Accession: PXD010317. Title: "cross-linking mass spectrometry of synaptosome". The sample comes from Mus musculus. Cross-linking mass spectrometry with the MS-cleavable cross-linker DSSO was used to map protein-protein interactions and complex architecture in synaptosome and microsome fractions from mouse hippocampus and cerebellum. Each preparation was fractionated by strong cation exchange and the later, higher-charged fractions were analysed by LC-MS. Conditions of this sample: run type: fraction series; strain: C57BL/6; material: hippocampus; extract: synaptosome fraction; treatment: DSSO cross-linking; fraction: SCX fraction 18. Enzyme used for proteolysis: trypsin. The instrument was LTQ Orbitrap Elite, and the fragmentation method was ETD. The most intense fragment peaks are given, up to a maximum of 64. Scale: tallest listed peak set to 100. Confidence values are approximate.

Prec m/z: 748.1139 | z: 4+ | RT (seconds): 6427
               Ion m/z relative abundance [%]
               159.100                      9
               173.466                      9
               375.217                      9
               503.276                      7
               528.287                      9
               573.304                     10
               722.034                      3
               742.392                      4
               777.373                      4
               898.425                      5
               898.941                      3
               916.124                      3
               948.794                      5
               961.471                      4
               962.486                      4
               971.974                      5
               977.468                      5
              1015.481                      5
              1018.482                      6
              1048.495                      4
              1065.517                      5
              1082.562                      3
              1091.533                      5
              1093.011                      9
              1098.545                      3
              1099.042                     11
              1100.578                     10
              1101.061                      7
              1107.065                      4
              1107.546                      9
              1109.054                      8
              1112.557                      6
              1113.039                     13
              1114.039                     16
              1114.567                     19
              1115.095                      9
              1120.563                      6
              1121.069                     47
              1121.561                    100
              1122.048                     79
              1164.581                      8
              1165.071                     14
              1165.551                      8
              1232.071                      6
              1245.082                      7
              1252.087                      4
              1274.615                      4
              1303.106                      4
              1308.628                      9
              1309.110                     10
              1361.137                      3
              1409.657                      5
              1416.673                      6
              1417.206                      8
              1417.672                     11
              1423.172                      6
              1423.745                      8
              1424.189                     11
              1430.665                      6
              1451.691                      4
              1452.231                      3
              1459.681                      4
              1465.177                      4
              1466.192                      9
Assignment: ERPQDVDQRESPLNNFSVAQC[Carbamidomethyl]QLMK
ID confidence: 0.90
PTMs: carbamidomethylation on C21
Chemical formula: C124H201N39O43S2
Error: +2.8 ppm
Matched intensity: 13%
Protein's organism: Mus musculus
Neutral mass: 2988.426 Da
Residues whose order the peaks leave open: R2-Q4, D5-V6, D7-N15, V18-Q20, L23-M24
Fragment ions:
375.22  z3
503.28  z4
961.47  z8
1048.50  z9
1232.07  z21++
948.79  z24+++
528.29  c4
742.39  c6
898.43  c15++
971.97  c16++
1015.48  c17++
1164.58  c20++
1308.63  c22++
1430.67  c24++